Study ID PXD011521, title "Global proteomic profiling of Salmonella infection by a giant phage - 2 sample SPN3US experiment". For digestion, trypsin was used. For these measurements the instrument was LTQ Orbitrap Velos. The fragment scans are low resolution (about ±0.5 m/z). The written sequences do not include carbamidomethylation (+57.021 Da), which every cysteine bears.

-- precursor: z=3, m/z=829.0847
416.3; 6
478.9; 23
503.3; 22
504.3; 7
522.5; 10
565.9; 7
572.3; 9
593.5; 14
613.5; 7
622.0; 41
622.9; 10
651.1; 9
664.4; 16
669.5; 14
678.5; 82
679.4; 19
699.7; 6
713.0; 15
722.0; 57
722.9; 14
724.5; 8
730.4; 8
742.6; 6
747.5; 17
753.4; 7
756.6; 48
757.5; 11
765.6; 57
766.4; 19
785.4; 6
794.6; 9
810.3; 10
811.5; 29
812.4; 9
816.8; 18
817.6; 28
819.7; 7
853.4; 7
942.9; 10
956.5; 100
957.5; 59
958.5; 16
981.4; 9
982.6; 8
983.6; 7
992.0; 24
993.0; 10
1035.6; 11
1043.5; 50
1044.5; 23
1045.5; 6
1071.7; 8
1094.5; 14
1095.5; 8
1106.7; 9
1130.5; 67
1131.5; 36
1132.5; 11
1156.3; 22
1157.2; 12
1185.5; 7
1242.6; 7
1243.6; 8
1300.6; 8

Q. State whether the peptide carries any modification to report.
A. Modifications to report: none.

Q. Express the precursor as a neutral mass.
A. 2484.232 Da, from (m/z − 1.00728) × 3.

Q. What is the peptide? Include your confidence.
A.
1. EYHAAPALQGFGISSPEQVSAAVR (99%)

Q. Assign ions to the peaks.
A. {"y(4)": 416.3, "y(5)": 503.3, "y(7)": 730.4, "y(9)": 956.5, "y(9)²⁺": 478.9, "y(10)": 1043.5, "y(10)²⁺": 522.5, "y(11)": 1130.5, "y(11)²⁺": 565.9, "y(12)": 1243.6, "y(13)": 1300.6, "y(13)²⁺": 651.1, "y(14)²⁺": 724.5, "y(16)²⁺": 816.8, "b(5)": 572.3, "b(8)": 853.4, "b(9)": 981.4, "b(11)": 1185.5, "b(11)²⁺": 593.5, "b(12)": 1242.6, "b(12)²⁺": 622.0, "b(13)²⁺": 678.5, "b(14)²⁺": 722.0, "b(15)²⁺": 765.6, "b(18)²⁺": 942.9, "b(19)²⁺": 992.0, "b(20)²⁺": 1035.6, "b(22)²⁺": 1106.7, "b(23)²⁺": 1156.3, "b(13)-H2O²⁺": 669.5, "b(14)-H2O²⁺": 713.0, "b(15)-H2O²⁺": 756.6, "y(5) iso1": 504.3, "y(10) iso1": 1044.5, "y(11) iso1": 1131.5}

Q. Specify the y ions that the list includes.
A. y4, y5, y7, y9, y10, y11, y12, y13, y14 and y16.

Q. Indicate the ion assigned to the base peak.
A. The signal at m/z 956.5 is annotated y(9): the last 9 residues (PEQVSAAVR), charge 1+.